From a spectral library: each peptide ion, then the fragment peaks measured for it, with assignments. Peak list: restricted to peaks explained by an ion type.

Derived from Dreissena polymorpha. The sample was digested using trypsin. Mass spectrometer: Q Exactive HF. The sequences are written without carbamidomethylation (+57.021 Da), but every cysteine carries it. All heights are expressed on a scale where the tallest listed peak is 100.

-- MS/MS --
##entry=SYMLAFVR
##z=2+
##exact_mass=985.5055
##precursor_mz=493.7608
#mass,I(rel),Ion
72.081,4,V immonium
86.097,6,L/I immonium
104.053,13,M immonium
120.081,100,F immonium
136.076,15,Y immonium
158.093,1,y1-NH3
175.119,12,y1
217.137,6,int(ML-CO)
219.112,3,int(AF)
223.108,79,a2
245.132,2,int(ML)
247.143,2,int(FV)
251.103,24,b2
257.161,4,y2-NH3
274.185,1,y2
316.168,4,int(MLA)
332.196,1,int(LAF)
382.142,1,b3
404.228,2,y3-NH3
421.258,7,y3
475.264,2,y4-NH3
605.378,23,y5
719.391,1,y6-NH3
736.417,35,y6
Certainty: 98%

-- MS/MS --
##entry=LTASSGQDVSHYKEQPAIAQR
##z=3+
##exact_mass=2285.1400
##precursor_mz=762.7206
#mass,I(rel),Ion
158.091,5,y1-NH3
173.091,20,int(TA)
175.119,40,y1
187.144,59,a2
197.128,85,b2-H2O
200.102,5,int(AQ)
215.139,54,b2
225.098,6,int(SH)
268.165,41,b3-H2O
328.195,8,y6^2+
355.196,7,b4-H2O
374.213,28,y3
487.298,6,y4
558.333,7,y5
655.388,100,y6
670.857,18,y11^2+
714.369,25,y12^2+
783.443,32,y7
821.411,16,y14^2+
841.396,6,b9-H2O
876.937,8,y15-NH3^2+
912.490,47,y8
913.962,41,y16^2+
957.478,34,y17^2+
991.970,5,y18-H2O^2+
1000.992,39,y18^2+
1028.009,19,y19-NH3^2+
1036.513,62,y19^2+
1040.587,50,y9
1087.031,15,y20^2+
1203.647,43,y10
1340.696,19,y11
1427.742,30,y12
Certainty: 99%

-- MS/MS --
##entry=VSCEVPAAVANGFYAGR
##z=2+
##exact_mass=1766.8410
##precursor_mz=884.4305
#mass,I(rel),Ion
133.043,5,C(cam) immonium
169.097,3,b2-H2O
187.107,3,b2
201.123,1,int(EV-CO)
229.118,3,int(EV)
230.059,1,int(SC-H2O)
232.140,1,y2
240.134,6,int(PAA)
248.070,7,int(SC)
262.085,3,int(CE-CO)
290.080,12,int(CE)
303.179,2,y3
329.128,8,b3-H2O
339.203,3,int(VPAA)
347.139,3,b3
371.139,2,int(CEV-H2O)
377.112,12,int(SCE)
389.149,9,int(CEV)
448.188,5,a4
458.172,4,b4-H2O
466.239,3,y4
476.181,19,b4
547.253,3,a5
557.237,1,b5-H2O
575.248,2,b5
597.305,1,y12^2+
670.331,6,y6
784.378,4,y7
855.412,11,y8
954.479,8,y9
1025.515,5,y10
1096.550,4,y11
1176.578,5,y12-NH3
1193.606,100,y12
1292.668,5,y13
1421.716,3,y14
Certainty: 99%

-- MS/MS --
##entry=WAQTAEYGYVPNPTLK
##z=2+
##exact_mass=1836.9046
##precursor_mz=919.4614
#mass,I(rel),Ion
129.102,16,y1-H2O
130.087,3,y1-NH3
136.076,13,Y immonium
147.113,8,y1
155.081,3,int(TA-H2O)
159.092,26,W immonium
173.092,4,int(TA)
200.104,5,int(AQ)
201.086,3,int(AE)
212.104,22,int(PN)
230.131,4,a2
258.124,12,b2
260.197,5,y2
283.141,11,int(AQT-H2O)
284.125,4,int(TAE-H2O)
301.150,4,int(AQT)
302.137,3,int(TAE)
369.154,4,b3-NH3
372.186,3,int(AQTA)
384.153,3,int(YGY)
386.182,15,b3
440.289,8,y4-H2O
458.296,46,y4
469.216,4,b4-H2O
651.383,3,y6-H2O
669.394,100,y6
768.470,14,y7
931.522,10,y8
988.549,34,y9
1151.609,26,y10
1280.648,10,y11
1351.697,13,y12
1452.731,13,y13
Certainty: 99%

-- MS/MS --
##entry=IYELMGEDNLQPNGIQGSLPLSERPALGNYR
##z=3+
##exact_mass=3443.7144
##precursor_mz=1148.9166
#mass,I(rel),Ion
243.134,4,int(EL)
245.132,2,int(LM)
249.160,23,a2
277.155,22,b2
293.113,9,int(YE)
374.173,2,int(ELM)
406.197,37,b3
491.288,2,a4
509.246,3,y4
519.283,7,b4
537.238,4,int(YELM)
581.805,4,y10^2+
686.870,18,y12^2+
743.412,4,y13^2+
790.423,8,y7
815.440,11,y15^2+
870.961,3,y16-NH3^2+
879.469,11,y16^2+
946.528,4,y8
964.522,8,y18^2+
1021.545,3,y19^2+
1061.067,4,y20-H2O^2+
1061.559,11,y20-NH3^2+
1065.457,2,b9
1070.069,100,y20^2+
1125.592,12,y21-NH3^2+
1134.105,15,y21^2+
1134.597,22,y21^2+ isotope
1178.545,4,b10
1190.649,9,y22^2+
1239.155,3,y23-NH3^2+
1247.661,20,y23^2+
1296.669,3,y24-NH3^2+
1305.176,14,y24^2+
1355.705,8,y12-NH3
1369.704,7,y25^2+
1389.699,8,y26-NH3^2+
1398.210,34,y26^2+
1463.732,17,y27^2+
1511.757,2,y28-NH3^2+
1520.273,6,y28^2+
1584.794,5,y29^2+
1612.845,2,y15-NH3
1740.909,2,y16-NH3
Certainty: 99%